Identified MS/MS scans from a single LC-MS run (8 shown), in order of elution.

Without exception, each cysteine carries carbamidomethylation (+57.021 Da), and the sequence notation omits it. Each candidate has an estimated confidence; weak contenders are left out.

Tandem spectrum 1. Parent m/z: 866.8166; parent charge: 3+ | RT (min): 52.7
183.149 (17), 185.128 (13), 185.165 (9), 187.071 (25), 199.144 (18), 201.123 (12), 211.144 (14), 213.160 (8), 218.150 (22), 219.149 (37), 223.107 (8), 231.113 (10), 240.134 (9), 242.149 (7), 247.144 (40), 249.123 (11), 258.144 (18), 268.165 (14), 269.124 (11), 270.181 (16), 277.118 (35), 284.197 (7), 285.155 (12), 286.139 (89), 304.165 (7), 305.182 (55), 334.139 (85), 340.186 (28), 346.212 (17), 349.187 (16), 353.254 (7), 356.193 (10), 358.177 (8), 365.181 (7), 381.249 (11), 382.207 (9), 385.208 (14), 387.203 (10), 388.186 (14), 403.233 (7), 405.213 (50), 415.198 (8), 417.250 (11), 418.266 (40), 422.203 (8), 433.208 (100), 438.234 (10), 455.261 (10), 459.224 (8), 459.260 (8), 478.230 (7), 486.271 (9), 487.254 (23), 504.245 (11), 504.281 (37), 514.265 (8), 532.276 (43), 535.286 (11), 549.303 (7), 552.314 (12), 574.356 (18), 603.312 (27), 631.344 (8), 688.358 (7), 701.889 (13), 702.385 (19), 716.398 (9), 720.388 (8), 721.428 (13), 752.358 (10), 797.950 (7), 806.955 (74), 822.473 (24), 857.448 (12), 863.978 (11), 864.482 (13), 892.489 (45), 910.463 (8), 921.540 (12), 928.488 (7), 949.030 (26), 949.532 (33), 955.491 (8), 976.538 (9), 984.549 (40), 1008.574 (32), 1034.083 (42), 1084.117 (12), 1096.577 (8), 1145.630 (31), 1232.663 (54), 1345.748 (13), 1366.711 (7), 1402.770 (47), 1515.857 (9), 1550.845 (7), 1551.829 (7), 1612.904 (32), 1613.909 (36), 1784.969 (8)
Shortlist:
1. VGEFVVAIGNPLGLSHSVTFGVLSAK (99%)
Bond coverage: 21 of 25; Species: Coprothermobacter proteolyticus
Annotated peaks: 433.208 -> b4 | 286.139 -> b3 | 334.139 -> int. GEF | 806.955 -> y16²⁺ | 305.182 -> y3 | 1232.663 -> y12 | 405.213 -> a4 | 1402.770 -> y14 | 892.489 -> y18²⁺ | 532.276 -> b5 | 1034.083 -> y21²⁺ | 418.266 -> y4 | 247.144 -> int. FV | 984.549 -> y20²⁺ | 504.281 -> a5 | 219.149 -> int. FV-CO | 1613.909 -> y16 13C | 277.118 -> int. EF | 949.532 -> y19²⁺ 13C | 1008.574 -> y10 | 1612.904 -> y16 | 1145.630 -> y11 | 949.030 -> y19²⁺ | 187.071 -> int. GE | 822.473 -> y8 | 218.150 -> y2 | 702.385 -> b7 | 574.356 -> y6 | 258.144 -> a3 | 199.144 -> int. VV | 346.212 -> int. FVV | 183.149 -> int. PL-CO | 270.181 -> int. VVA | 211.144 -> int. PL | 268.165 -> int. PLG | 864.482 -> y17²⁺ 13C | 701.889 -> y14²⁺ | 721.428 -> y7 | 185.128 -> int. AI | 1345.748 -> y13 | 201.123 -> y2-NH3 | 921.540 -> y9 | 285.155 -> int. IGN | 249.123 -> int. TF | 417.250 -> int. FVVA | 381.249 -> int. PLGL | 863.978 -> y17²⁺ | 269.124 -> int. GNP | 231.113 -> int. TF-H2O | 356.193 -> int. AIGN | 1515.857 -> y15 | 382.207 -> int. IGNP | 185.165 -> int. VL-CO | 514.265 -> b5-H2O | 213.160 -> int. VL | 415.198 -> b4-H2O | 631.344 -> b6 | 797.950 -> y16-H2O²⁺ | 284.197 -> int. VAI | 242.149 -> int. AIG | 304.165 -> int. FGV

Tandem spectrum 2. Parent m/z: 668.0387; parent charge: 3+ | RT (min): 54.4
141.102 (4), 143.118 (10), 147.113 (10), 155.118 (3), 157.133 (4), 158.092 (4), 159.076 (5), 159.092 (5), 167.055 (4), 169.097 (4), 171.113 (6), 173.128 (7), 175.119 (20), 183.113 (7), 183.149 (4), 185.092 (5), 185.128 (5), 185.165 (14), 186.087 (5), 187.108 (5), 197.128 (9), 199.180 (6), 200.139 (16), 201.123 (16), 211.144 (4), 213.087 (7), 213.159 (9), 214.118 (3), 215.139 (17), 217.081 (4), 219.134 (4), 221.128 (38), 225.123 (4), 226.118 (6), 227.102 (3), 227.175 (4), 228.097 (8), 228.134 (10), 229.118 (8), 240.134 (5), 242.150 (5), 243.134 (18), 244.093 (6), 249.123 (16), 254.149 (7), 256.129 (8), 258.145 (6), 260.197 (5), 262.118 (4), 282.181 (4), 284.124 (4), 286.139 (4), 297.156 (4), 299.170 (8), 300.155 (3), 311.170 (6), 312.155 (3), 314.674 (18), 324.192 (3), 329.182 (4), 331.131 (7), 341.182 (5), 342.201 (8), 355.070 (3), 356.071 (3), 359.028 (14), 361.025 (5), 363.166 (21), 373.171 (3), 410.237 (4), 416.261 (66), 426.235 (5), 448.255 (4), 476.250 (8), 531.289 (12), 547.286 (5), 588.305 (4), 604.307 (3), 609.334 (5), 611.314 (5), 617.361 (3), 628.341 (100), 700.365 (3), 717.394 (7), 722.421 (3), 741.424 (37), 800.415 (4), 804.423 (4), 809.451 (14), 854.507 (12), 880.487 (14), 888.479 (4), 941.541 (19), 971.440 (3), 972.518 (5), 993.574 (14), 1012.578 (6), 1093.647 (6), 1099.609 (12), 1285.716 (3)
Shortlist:
1. TFNIAGLSVSASIIPDAGLR (99%)
Bond coverage: 16 of 19; Species: Acetivibrio thermocellus
Annotated peaks: 628.341 -> y6 | 416.261 -> y4 | 221.128 -> a2 | 741.424 -> y7 | 363.166 -> b3 | 175.119 -> y1 | 941.541 -> y9 | 314.674 -> y6²⁺ | 249.123 -> b2 | 200.139 -> int. NI-CO | 201.123 -> int. LS | 531.289 -> y5 | 854.507 -> y8 | 1099.609 -> y11 | 228.134 -> int. NI | 143.118 -> int. GL-CO | 476.250 -> b4 | 299.170 -> int. NIA | 213.087 -> int. PD | 183.113 -> int. LS-H2O | 173.128 -> int. LS-CO | 717.394 -> b7 | 244.093 -> int. DAG | 171.113 -> int. GL | 1012.578 -> y10 | 199.180 -> int. II-CO | 258.145 -> int. GLS | 185.128 -> int. IA | 242.150 -> int. IAG | 187.108 -> int. SV | 547.286 -> b5 | 240.134 -> int. GLS-H2O | 159.076 -> int. SA | 185.092 -> int. PD-CO | 972.518 -> b10-H2O | 611.314 -> y6-NH3 | 157.133 -> int. IA-CO | 158.092 -> y1-NH3 | 169.097 -> int. SV-H2O | 183.149 -> int. IP-CO | 227.175 -> int. II | 284.124 -> int. PDA | 804.423 -> b8 | 262.118 -> int. FN | 448.255 -> a4 | 329.182 -> int. AGLS | 211.144 -> int. IP | 700.365 -> b7-NH3 | 604.307 -> b6 | 1285.716 -> y13

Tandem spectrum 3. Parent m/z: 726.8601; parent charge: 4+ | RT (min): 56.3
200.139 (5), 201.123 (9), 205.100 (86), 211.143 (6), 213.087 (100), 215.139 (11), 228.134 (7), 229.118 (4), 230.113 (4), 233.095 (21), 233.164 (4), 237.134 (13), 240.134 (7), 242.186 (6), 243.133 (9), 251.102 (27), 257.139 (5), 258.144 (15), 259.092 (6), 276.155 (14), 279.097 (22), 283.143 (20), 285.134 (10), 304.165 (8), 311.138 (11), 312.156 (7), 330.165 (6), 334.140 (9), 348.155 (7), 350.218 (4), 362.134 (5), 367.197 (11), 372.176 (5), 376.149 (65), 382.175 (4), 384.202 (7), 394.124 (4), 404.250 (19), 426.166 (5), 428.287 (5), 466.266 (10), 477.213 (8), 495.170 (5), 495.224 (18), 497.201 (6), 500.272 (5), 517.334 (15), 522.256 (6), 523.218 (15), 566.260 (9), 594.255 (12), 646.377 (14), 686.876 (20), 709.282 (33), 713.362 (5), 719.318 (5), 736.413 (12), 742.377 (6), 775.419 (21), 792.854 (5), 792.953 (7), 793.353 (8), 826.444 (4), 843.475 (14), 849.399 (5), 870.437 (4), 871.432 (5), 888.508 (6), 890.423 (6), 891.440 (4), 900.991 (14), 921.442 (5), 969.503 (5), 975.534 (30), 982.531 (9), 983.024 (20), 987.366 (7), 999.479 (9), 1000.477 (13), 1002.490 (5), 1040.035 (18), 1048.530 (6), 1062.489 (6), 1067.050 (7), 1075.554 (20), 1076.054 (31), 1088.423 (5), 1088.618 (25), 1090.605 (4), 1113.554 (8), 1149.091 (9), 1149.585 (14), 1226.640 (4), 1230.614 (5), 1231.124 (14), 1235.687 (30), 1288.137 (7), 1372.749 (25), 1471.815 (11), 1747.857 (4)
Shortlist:
1. TMPDYFADYDTIVHFISLEELKEK (90%)
Bond coverage: 21 of 23; Species: Acetivibrio thermocellus
Annotated peaks: 205.100 -> a2 | 376.149 -> int. PDY | 709.282 -> int. PDYFAD | 1076.054 -> y18²⁺ 13C | 1235.687 -> y10 | 975.534 -> y8 | 1372.749 -> y11 | 1088.618 -> y9 | 775.419 -> y6 | 233.095 -> b2 | 983.024 -> y16²⁺ 13C | 686.876 -> y11²⁺ | 1075.554 -> y18²⁺ | 404.250 -> y3 | 1040.035 -> y17²⁺ | 523.218 -> int. PDYF | 517.334 -> y4 | 258.144 -> y2-H2O | 900.991 -> y15²⁺ | 276.155 -> y2 | 1149.585 -> y19²⁺ 13C | 843.475 -> y14²⁺ | 1231.124 -> y20²⁺ 13C | 646.377 -> y5 | 594.255 -> int. PDYFA | 736.413 -> y12²⁺ | 1471.815 -> y12 | 982.531 -> y16²⁺ | 1149.091 -> y19²⁺ | 334.140 -> int. FAD | 1288.137 -> y21²⁺ | 792.953 -> y13²⁺ | 312.156 -> int. DTI-H2O | 384.202 -> int. VHF | 1067.050 -> y18-NH3²⁺ | 497.201 -> int. DYFA | 330.165 -> int. DTI | 888.508 -> y7 | 495.170 -> int. DYDT | 426.166 -> int. DYF | 372.176 -> int. LEE | 500.272 -> int. EELK | 1230.614 -> y20²⁺ | 382.175 -> int. YFA | 394.124 -> int. DYD | 350.218 -> int. IVH | 891.440 -> y22³⁺

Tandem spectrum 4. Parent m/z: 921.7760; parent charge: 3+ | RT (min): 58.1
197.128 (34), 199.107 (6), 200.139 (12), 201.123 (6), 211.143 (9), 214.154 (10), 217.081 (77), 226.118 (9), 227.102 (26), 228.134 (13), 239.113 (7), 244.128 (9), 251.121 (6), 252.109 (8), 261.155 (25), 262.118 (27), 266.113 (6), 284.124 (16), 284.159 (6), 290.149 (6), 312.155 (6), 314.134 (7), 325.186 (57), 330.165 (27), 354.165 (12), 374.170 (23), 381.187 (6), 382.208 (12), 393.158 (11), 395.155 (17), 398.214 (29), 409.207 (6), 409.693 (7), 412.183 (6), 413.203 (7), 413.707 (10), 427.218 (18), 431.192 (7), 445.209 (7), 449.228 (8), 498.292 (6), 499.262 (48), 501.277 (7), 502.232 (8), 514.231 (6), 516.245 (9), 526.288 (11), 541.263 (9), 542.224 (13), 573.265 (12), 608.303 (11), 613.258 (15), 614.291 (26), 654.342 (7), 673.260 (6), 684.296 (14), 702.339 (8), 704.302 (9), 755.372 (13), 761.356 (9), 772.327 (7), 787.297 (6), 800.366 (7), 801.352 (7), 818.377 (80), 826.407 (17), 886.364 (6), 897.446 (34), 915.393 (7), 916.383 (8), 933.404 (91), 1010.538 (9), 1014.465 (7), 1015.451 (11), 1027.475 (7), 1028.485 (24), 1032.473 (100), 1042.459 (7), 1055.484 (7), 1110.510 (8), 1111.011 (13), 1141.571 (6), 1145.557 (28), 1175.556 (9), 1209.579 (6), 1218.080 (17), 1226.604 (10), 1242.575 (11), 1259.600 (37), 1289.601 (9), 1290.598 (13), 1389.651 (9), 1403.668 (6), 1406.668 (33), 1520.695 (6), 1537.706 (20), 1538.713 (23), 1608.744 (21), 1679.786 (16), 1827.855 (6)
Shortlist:
1. TDLPVQGPEFAAMFNIVDGFDTHNK (99%)
Bond coverage: 19 of 24; Species: Acetivibrio thermocellus
Annotated peaks: 1032.473 -> y9 | 933.404 -> y8 | 818.377 -> y7 | 217.081 -> b2 | 325.186 -> int. PVQ | 499.262 -> y4 | 1259.600 -> y11 | 197.128 -> int. PV | 1406.668 -> y12 | 398.214 -> y3 | 1145.557 -> y10 | 262.118 -> int. FN | 330.165 -> b3 | 614.291 -> y5 | 227.102 -> int. PE | 261.155 -> y2 | 374.170 -> int. PEF | 1538.713 -> y13 13C | 1608.744 -> y14 | 1537.706 -> y13 | 427.218 -> b4 | 284.124 -> int. GPE | 1679.786 -> y15 | 228.134 -> int. VQ | 1111.011 -> y20-NH3²⁺ | 200.139 -> int. VQ-CO | 382.208 -> int. PVQG | 1242.575 -> y11-NH3 | 526.288 -> b5 | 608.303 -> int. PVQGPE | 1015.451 -> y9-NH3 | 393.158 -> int. MFN | 1226.604 -> b12 | 761.356 -> y6 | 211.143 -> int. LP | 1389.651 -> y12-NH3 | 516.245 -> int. PEFAA | 244.128 -> y2-NH3 | 252.109 -> int. HN | 1110.510 -> y20-H2O²⁺ | 916.383 -> y8-NH3 | 239.113 -> int. TH | 1055.484 -> y19²⁺ | 801.352 -> y7-NH3 | 409.693 -> y7²⁺ | 654.342 -> b6 | 915.393 -> y8-H2O | 1014.465 -> y9-H2O | 800.366 -> y7-H2O | 445.209 -> int. PEFA | 431.192 -> int. GPEF | 498.292 -> a5 | 266.113 -> int. GPE-H2O | 312.155 -> b3-H2O | 409.207 -> b4-H2O | 1520.695 -> y13-NH3 | 290.149 -> int. FAA | 199.107 -> int. PE-CO | 412.183 -> int. QGPE | 1209.579 -> b12-NH3

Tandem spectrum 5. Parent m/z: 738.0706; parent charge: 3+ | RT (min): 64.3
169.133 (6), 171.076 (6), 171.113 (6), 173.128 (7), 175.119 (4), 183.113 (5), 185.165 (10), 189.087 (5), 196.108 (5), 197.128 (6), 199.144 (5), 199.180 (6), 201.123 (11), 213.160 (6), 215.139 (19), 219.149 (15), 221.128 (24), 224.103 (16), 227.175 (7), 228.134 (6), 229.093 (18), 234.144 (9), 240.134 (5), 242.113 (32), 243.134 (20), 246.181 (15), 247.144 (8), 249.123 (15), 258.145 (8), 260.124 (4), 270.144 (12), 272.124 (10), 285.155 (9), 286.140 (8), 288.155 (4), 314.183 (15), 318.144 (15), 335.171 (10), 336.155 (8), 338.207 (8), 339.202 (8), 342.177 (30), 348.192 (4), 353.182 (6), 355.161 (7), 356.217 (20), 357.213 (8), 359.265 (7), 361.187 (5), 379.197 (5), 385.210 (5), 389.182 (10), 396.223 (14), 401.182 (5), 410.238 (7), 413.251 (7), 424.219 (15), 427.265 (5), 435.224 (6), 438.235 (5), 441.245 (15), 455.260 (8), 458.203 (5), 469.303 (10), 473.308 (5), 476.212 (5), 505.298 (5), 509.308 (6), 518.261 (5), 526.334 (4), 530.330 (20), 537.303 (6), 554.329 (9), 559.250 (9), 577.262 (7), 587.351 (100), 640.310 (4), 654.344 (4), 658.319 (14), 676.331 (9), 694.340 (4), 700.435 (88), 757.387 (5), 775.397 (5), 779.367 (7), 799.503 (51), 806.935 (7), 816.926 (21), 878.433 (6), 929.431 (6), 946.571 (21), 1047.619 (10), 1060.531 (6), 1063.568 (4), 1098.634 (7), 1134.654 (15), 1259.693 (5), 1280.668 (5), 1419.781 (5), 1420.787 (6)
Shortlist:
1. GTTFSTVVDGLSTFVIGGNLVK (99%)
Bond coverage: 13 of 21; Species: Coprothermobacter proteolyticus
Annotated peaks: 587.351 -> y6 | 700.435 -> y7 | 799.503 -> y8 | 242.113 -> b3-H2O | 342.177 -> int. IGGN | 946.571 -> y9 | 530.330 -> y5 | 229.093 -> int. GGN | 246.181 -> y2 | 1134.654 -> y11 | 318.144 -> int. TFS-H2O | 270.144 -> int. STV-H2O | 1047.619 -> y10 | 272.124 -> int. VDG | 389.182 -> b4-H2O | 285.155 -> int. GNL | 676.331 -> b7-H2O | 258.145 -> int. GLS | 336.155 -> int. TFS | 286.140 -> int. DGL | 577.262 -> b6-H2O | 359.265 -> y3 | 435.224 -> int. FSTV | 228.134 -> int. IGG | 1060.531 -> b11-H2O | 1420.787 -> y14 13C | 476.212 -> b5-H2O | 775.397 -> b8-H2O | 385.210 -> int. VDGL | 240.134 -> int. GLS-H2O | 473.308 -> y4 | 1419.781 -> y14 | 348.192 -> int. TFV | 288.155 -> int. STV | 260.124 -> b3 | 694.340 -> b7

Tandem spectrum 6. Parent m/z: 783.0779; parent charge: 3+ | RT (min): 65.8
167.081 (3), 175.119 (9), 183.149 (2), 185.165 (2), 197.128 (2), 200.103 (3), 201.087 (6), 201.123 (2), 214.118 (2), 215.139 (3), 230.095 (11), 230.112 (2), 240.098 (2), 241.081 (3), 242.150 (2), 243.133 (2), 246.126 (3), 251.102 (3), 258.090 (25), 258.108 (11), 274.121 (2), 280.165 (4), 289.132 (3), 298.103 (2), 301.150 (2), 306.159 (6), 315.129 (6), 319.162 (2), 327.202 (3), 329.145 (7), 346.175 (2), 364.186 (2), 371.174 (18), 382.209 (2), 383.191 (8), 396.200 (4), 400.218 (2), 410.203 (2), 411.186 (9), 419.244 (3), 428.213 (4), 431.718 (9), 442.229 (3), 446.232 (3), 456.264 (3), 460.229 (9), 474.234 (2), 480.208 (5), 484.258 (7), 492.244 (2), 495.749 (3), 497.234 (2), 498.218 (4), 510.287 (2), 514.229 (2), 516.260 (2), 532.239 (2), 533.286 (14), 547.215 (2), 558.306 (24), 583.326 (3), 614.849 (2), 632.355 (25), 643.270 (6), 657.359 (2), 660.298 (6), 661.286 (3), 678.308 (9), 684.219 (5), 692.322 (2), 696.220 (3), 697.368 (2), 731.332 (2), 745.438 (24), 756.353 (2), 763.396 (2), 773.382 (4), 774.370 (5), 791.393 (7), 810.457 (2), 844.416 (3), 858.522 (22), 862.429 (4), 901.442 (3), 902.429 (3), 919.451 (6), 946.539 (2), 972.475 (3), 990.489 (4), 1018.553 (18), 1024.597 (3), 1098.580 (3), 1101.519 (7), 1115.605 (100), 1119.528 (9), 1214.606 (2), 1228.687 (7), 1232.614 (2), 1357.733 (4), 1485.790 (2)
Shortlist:
1. QEGISYIAGAELPCLIVNIMR (99%)
Bond coverage: 18 of 20; Species: Tepidimicrobium xylanilyticum
Annotated peaks: 1115.605 -> y9 | 258.090 -> int. PC | 632.355 -> y5 | 558.306 -> y9²⁺ | 745.438 -> y6 | 858.522 -> y7 | 1018.553 -> y8 | 371.174 -> int. LPC | 533.286 -> y4 | 230.095 -> int. PC-CO | 258.108 -> b2 | 175.119 -> y1 | 678.308 -> b6 | 1119.528 -> b11 | 411.186 -> b4-NH3 | 1228.687 -> y10 | 1101.519 -> b11-H2O | 791.393 -> b7 | 484.258 -> int. LPCL | 329.145 -> int. AGAE | 919.451 -> b9 | 660.298 -> b6-H2O | 201.087 -> int. AE | 306.159 -> y2 | 315.129 -> b3 | 774.370 -> b7-NH3 | 862.429 -> b8 | 498.218 -> b5-NH3 | 773.382 -> b7-H2O | 428.213 -> b4 | 1357.733 -> y11 | 990.489 -> b10 | 902.429 -> b9-NH3 | 1098.580 -> y9-NH3 | 661.286 -> b6-NH3 | 215.139 -> int. EL-CO | 844.416 -> b8-H2O | 901.442 -> b9-H2O | 327.202 -> int. IVN | 583.326 -> int. PCLIV | 972.475 -> b10-H2O | 200.103 -> int. AGA | 419.244 -> y3 | 251.102 -> int. SY | 289.132 -> y2-NH3 | 241.081 -> b2-NH3 | 246.126 -> int. CL-CO | 1232.614 -> b12 | 274.121 -> int. CL | 201.123 -> int. IS | 1485.790 -> y13 | 400.218 -> a4 | 410.203 -> b4-H2O | 364.186 -> int. ISY | 763.396 -> a7 | 230.112 -> a2 | 243.133 -> int. EL | 516.260 -> y4-NH3 | 497.234 -> b5-H2O | 242.150 -> int. IAG | 1214.606 -> b12-H2O | 346.175 -> int. ISY-H2O | 697.368 -> int. PCLIVN | 614.849 -> y10²⁺ | 298.103 -> b3-NH3 | 240.098 -> b2-H2O | 214.118 -> int. VN

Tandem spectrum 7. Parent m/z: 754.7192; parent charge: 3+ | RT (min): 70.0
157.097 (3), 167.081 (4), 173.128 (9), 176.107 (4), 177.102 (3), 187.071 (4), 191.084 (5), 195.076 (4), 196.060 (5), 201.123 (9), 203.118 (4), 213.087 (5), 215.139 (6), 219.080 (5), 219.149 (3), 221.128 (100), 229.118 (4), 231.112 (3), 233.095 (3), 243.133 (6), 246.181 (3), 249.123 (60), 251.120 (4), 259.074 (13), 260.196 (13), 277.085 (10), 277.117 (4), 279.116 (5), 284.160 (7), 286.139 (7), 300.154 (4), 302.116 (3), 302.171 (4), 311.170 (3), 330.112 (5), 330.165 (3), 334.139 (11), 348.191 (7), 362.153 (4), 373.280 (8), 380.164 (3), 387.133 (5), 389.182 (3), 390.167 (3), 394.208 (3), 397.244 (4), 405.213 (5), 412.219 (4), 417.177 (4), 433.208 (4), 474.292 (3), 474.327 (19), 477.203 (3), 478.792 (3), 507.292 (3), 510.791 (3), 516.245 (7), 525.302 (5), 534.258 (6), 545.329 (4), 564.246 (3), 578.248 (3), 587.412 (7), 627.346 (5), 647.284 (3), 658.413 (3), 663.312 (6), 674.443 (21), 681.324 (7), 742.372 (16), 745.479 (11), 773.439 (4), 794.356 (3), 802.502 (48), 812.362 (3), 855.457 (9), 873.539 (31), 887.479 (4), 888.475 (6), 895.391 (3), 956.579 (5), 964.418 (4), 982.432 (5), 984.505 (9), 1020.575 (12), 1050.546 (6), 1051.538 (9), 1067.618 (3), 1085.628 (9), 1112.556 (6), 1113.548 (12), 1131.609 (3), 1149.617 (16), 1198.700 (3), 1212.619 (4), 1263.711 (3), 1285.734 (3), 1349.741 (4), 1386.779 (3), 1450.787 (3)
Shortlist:
1. TFVGEFMTSIEM(+15.99)AGASITLLK (99%)
Bond coverage: 17 of 20; Species: Tepidanaerobacter acetatoxydans
Annotated peaks: 221.128 -> a2 | 249.123 -> b2 | 802.502 -> y8 | 873.539 -> y9 | 674.443 -> y6 | 474.327 -> y4 | 1149.617 -> y11 | 260.196 -> y2 | 259.074 -> int. EM(+15.99)-H2O | 1020.575 -> y10 | 745.479 -> y7 | 334.139 -> int. GEF | 277.085 -> int. EM(+15.99) | 201.123 -> int. SI | 173.128 -> int. SI-CO | 373.280 -> y3 | 516.245 -> b5-H2O | 348.191 -> b3 | 587.412 -> y5 | 286.139 -> int. VGE | 681.324 -> b6 | 284.160 -> int. TSI-H2O | 663.312 -> b6-H2O | 243.133 -> int. IE | 215.139 -> int. IT | 534.258 -> b5 | 956.579 -> y10-CH4SO | 191.084 -> int. M(+15.99)A-CO | 405.213 -> b4 | 982.432 -> b9-H2O | 219.080 -> int. M(+15.99)A | 279.116 -> int. FM | 433.208 -> int. FVGE | 187.071 -> int. GE | 362.153 -> int. FMT-H2O | 1349.741 -> y13 | 277.117 -> int. EF | 302.171 -> int. TSI | 251.120 -> int. FM-CO | 1450.787 -> y14 | 794.356 -> b7-H2O | 1285.734 -> y13-CH4SO | 231.112 -> b2-H2O | 380.164 -> int. FMT | 478.792 -> y10-CH4SO²⁺ | 1386.779 -> y14-CH4SO | 1131.609 -> y11-H2O | 390.167 -> int. IEM(+15.99) | 233.095 -> int. MT | 812.362 -> b7 | 1198.700 -> y12-CH4SO | 510.791 -> y10²⁺ | 330.165 -> int. SIE | 157.097 -> int. VG | 477.203 -> int. SIEM(+15.99)

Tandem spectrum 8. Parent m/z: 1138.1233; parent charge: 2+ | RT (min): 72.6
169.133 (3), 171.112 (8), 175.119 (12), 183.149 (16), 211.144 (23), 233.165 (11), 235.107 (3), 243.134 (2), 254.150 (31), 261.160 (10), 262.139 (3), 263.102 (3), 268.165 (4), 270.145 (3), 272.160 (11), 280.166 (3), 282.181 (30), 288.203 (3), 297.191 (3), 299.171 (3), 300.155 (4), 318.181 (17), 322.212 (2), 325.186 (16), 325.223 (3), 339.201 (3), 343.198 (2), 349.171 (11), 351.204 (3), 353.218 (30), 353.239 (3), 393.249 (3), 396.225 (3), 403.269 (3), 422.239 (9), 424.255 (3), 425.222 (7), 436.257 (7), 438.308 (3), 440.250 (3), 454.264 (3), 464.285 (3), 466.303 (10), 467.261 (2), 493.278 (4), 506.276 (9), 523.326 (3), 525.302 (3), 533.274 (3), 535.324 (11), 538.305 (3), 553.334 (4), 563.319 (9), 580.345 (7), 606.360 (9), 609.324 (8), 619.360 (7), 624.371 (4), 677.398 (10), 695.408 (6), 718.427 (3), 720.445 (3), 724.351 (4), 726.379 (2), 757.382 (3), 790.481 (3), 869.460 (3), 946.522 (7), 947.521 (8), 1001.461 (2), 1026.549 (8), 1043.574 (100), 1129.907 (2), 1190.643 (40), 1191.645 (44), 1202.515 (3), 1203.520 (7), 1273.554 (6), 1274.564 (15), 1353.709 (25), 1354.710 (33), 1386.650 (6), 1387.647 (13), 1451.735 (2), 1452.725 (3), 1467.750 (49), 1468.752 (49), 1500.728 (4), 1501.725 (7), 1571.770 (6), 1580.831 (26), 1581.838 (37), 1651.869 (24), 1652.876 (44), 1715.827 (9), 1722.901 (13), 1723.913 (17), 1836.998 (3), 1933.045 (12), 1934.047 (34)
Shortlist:
1. GLTAPLAALNYFPPMVISMIR (99%)
Bond coverage: 17 of 20; Species: Acetivibrio thermocellus
Annotated peaks: 1043.574 -> y9 | 1468.752 -> y12 13C | 1467.750 -> y12 | 1191.645 -> y10 13C | 1652.876 -> y14 13C | 1190.643 -> y10 | 1581.838 -> y13 13C | 1354.710 -> y11 13C | 254.150 -> b3-H2O | 282.181 -> int. APL | 353.218 -> int. APLA | 1580.831 -> y13 | 1353.709 -> y11 | 1651.869 -> y14 | 211.144 -> int. PL | 1723.913 -> y15 13C | 325.186 -> b4-H2O | 183.149 -> int. PL-CO | 1722.901 -> y15 | 175.119 -> y1 | 1933.045 -> y17 | 272.160 -> b3 | 535.324 -> b6-H2O | 677.398 -> b8-H2O | 466.303 -> int. PLAAL | 606.360 -> b7-H2O | 422.239 -> b5-H2O | 506.276 -> y4 | 171.112 -> b2 | 1026.549 -> y9-NH3 | 619.360 -> y5 | 580.345 -> int. PLAALN | 425.222 -> int. PPMV | 946.522 -> y8 | 695.408 -> b8 | 624.371 -> b7 | 553.334 -> b6 | 538.305 -> int. PPMVI | 718.427 -> y6 | 790.481 -> b9-H2O | 440.250 -> b5 | 270.145 -> int. TAP | 299.171 -> int. ALN | 288.203 -> y2 | 343.198 -> b4

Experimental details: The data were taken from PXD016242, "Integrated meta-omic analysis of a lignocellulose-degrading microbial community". Sample conditions: organism: SEM1b microbial consortium (Ruminiclostridium thermocellum, Coprothermobacter proteolyticus, Methanothermobacter thermautotrophicus and others); material: cells from culture; medium: spruce cellulose medium; time: 13 h. The protease used was trypsin. Instrument used: Q Exactive. Fragmentation used: HCD.